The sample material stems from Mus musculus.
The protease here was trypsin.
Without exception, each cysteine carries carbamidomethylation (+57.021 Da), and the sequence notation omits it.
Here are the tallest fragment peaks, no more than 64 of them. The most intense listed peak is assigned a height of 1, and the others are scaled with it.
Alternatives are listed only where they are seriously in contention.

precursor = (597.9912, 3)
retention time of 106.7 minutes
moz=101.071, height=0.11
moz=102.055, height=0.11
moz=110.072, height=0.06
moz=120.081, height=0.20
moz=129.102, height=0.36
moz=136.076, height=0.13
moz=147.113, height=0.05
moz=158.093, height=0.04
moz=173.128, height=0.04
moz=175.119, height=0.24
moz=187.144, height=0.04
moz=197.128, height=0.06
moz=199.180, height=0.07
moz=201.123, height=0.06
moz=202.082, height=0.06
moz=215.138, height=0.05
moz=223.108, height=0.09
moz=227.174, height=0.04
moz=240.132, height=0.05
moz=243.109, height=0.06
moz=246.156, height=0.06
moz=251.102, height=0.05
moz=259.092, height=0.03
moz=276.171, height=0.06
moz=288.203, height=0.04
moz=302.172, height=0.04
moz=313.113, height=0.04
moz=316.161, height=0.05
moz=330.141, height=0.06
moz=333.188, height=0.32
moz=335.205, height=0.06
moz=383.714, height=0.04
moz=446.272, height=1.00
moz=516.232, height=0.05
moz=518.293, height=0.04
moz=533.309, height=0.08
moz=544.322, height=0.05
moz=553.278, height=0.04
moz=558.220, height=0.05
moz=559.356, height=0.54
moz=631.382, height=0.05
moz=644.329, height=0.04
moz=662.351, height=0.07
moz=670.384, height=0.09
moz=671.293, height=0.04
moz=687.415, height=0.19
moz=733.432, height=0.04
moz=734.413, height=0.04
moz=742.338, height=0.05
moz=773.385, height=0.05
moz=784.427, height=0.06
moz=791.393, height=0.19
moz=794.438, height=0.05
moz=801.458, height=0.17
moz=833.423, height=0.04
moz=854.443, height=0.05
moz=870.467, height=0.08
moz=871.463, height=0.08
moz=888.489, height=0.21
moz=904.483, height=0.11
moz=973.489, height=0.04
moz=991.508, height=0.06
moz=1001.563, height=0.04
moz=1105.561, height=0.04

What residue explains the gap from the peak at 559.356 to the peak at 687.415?
Here the gap is 128.059, a match for glutamine (Q) with its residue mass of 128.059.

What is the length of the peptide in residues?
16 residues long.

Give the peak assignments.
101.07 -> Imm-Q; 102.06 -> Imm-E; 120.08 -> Imm-F; 158.09 -> y1-NH3+; 173.13 -> internal TV-CO; 175.12 -> y1+; 199.18 -> internal IL-CO; 201.12 -> internal TV; 202.08 -> internal SN; 227.17 -> internal IL; 243.11 -> internal NQ; 246.16 -> y2+; 259.09 -> internal EE; 276.17 -> b2+; 330.14 -> internal SNQ; 333.19 -> b3+; 335.21 -> y6-H2O++; 446.27 -> y4+; 533.31 -> b5+; 553.28 -> b10++; 559.36 -> y5+; 662.35 -> b6+; 670.38 -> y6-NH3+; 687.42 -> y6+; 773.39 -> b7-H2O+; 784.43 -> y7-NH3+; 791.39 -> b7+; 801.46 -> y7+; 871.46 -> y8-NH3+; 888.49 -> y8+; 904.48 -> b8+; 973.49 -> b9-H2O+; 991.51 -> b9+; 1105.56 -> b10+

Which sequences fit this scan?
FKGTVEELSNQILSAR
Match probability: 0.95

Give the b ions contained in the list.
b2, b3, b5, b6, b7, b8, b9 and b10.

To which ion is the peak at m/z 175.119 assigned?
m/z 175.119 is assigned as y1+, that is, the last residue (R), charge 1+.

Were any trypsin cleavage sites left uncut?
1 found, after K2.